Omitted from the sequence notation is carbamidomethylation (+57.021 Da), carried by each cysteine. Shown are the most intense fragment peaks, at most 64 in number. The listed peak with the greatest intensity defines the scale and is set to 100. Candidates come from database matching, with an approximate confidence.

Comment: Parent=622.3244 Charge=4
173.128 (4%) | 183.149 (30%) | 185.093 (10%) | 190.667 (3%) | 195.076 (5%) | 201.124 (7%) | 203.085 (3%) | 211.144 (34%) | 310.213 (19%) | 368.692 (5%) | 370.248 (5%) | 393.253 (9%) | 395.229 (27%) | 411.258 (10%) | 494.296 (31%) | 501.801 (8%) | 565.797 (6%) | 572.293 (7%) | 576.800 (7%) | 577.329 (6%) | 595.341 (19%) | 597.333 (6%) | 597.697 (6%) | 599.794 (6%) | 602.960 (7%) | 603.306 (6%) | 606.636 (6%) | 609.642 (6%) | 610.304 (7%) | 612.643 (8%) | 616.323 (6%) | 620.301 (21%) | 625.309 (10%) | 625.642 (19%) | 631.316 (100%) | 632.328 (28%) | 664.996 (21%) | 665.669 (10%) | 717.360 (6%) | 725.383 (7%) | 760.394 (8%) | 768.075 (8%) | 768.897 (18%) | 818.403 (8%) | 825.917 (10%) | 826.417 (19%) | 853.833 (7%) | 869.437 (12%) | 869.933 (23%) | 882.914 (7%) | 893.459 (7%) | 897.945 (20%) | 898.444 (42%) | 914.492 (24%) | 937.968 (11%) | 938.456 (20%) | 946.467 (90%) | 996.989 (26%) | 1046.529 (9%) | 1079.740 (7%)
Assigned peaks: {"173.13": "internal-VT-CO", "183.15": "internal-PL-CO", "185.09": "b2", "201.12": "internal-VT", "211.14": "internal-PL", "310.21": "internal-PLV", "395.23": "b4", "494.30": "b5", "577.33": "b6-H2O", "595.34": "b6", "631.32": "y16+++", "632.33": "y5", "665.00": "y17+++", "717.36": "b14-NH3++", "725.38": "y11++", "760.39": "y6", "768.08": "y20+++", "768.90": "y12++", "825.92": "y13++", "826.42": "y13++ iso1", "869.44": "y14++", "869.93": "y14++ iso1", "897.95": "y15++", "898.44": "y15++ iso1", "937.97": "y16-NH3++", "946.47": "y16++", "996.99": "y17++", "1046.53": "y18++"}
Top candidate: PSPLVTPGSNSQERYIQAEREK
Estimated confidence: very strong
PTMs: none; Theoretical neutral mass: 2485.2561 Da; Intensity explained: 70%; Precursor neutral mass: 2485.268 Da

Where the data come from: Sample: Homo sapiens. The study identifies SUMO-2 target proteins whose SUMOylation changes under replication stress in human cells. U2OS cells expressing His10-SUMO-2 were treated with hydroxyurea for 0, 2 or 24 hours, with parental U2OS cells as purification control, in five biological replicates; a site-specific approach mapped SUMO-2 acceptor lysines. Sample conditions: strain: U2OS; extract: His10-SUMO-2 conjugate purification (denaturing). Precursor fragmentation: HCD.